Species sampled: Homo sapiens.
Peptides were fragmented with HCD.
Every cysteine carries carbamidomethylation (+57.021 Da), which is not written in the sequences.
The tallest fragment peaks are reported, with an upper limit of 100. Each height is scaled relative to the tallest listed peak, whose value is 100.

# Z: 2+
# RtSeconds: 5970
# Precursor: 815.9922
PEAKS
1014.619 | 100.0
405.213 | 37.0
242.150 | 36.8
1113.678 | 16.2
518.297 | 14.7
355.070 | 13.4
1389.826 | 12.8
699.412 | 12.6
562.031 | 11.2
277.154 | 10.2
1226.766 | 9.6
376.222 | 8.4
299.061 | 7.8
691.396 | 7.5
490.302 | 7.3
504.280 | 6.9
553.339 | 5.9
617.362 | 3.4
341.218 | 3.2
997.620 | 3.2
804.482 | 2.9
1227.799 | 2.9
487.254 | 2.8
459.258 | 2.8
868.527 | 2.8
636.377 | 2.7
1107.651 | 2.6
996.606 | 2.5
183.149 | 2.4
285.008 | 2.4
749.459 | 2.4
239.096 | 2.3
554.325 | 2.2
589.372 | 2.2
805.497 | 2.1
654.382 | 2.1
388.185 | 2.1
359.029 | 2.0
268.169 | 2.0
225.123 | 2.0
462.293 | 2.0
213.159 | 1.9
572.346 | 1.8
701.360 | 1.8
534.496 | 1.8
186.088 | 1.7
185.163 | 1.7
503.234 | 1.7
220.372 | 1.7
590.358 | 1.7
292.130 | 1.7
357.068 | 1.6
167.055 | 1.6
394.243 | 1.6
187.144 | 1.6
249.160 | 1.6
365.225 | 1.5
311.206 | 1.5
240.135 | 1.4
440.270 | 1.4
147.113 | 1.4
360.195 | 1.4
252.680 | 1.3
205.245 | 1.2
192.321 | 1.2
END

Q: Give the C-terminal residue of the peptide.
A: Residue: lysine (K).

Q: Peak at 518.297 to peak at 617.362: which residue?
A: The residue matching the gap of 99.065 is valine (V), residue mass 99.068.

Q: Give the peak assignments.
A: y1 at 147.113, y4 at 462.293, y5 at 590.358, y6 at 691.396, y7 at 804.482, y9 at 1014.619, y10 at 1113.678, y11 at 1226.766, y12 at 1389.826, b2 at 242.150, b3 at 405.213, b4 at 518.297, b5 at 617.362, y5-H2O at 572.346, y9-H2O at 996.606, b2-NH3 at 225.123, b3-NH3 at 388.185, a4 at 490.302, a5 at 589.372, int(LV-CO) at 185.163, int(LV) at 213.159, int(YL-CO) at 249.160, int(YL) at 277.154, int(QY) at 292.130, int(YLV) at 376.222, int(QYLV) at 504.280, int(PILTQT) at 654.382

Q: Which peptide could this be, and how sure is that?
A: LQYLVPILTQTLTK
Assignment confidence: secure

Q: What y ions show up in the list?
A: y1, y4, y5, y6, y7, y9, y10, y11 and y12.

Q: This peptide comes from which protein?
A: Importin subunit beta-1 (KPNB1, Q14974), residues 319 to 332.